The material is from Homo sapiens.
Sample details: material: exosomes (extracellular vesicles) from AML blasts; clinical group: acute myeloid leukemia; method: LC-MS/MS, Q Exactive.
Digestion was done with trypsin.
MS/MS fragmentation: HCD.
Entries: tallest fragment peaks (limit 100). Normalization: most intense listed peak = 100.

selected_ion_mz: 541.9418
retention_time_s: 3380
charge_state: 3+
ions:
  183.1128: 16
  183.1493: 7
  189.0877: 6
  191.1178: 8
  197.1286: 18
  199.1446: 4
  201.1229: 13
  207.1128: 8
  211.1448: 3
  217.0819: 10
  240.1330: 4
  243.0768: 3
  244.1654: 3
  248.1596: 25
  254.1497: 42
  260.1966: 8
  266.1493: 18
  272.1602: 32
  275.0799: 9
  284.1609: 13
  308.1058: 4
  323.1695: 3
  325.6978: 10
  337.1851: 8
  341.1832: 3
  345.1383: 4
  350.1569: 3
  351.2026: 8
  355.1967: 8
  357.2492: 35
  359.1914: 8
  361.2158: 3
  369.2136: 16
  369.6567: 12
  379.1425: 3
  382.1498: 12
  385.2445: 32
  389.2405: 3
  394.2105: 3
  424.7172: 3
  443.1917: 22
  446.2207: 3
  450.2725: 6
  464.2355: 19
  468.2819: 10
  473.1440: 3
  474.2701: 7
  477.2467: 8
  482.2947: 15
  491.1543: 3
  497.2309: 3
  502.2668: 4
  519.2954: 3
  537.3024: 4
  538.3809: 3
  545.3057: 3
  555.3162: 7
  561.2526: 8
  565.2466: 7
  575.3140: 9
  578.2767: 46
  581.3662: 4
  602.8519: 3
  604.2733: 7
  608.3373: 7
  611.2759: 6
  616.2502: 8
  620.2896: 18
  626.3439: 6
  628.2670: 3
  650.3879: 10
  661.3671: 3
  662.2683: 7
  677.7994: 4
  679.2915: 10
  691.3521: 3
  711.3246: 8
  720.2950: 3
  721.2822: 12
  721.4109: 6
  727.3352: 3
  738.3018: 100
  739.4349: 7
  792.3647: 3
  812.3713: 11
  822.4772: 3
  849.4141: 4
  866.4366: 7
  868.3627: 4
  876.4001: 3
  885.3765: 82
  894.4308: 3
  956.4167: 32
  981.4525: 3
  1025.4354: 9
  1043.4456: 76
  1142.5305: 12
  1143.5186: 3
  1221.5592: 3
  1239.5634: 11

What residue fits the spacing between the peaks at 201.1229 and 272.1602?
The distance between the peaks is 71.0373, which fits the residue mass of alanine (A), 71.0371.

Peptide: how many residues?
15 residues in total.

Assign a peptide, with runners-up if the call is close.
LSAIPVSAFC(+57.02)NSETK
Est. probability: 0.99

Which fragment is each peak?
738.30: y6, 885.38: y7, 1043.45: y9, 578.28: y5, 254.15: b3-H2O, 357.25: a4, 272.16: b3, 385.24: b4, 956.42: y8, 248.16: y2, 443.19: y7 2+, 464.24: y4, 197.13: int. PV, 620.29: y11 2+, 266.15: int. PVS-H2O, 369.21: int. SAIP, 183.11: b2-H2O, 482.29: b5, 284.16: int. PVS, 201.12: b2, 721.28: y6-NH3, 369.66: y6 2+, 1239.56: y11, 650.39: b7-H2O, 217.08: int. SE, 275.08: int. C(+57.02)N, 1025.44: y9-H2O, 561.25: y5-NH3, 355.20: int. PVSA, 359.19: y3-H2O, 739.43: b8, 183.15: int. IP-CO, 611.28: y11-H2O 2+, 189.09: int. SE-CO, 308.11: int. FC(+57.02), 502.27: int. PVSAF, 581.37: b6, 1221.56: y11-H2O, 720.30: y6-H2O, 211.14: int. IP, 446.22: y4-H2O, 491.15: int. C(+57.02)NSE, 379.14: int. AFC(+57.02), 244.17: a3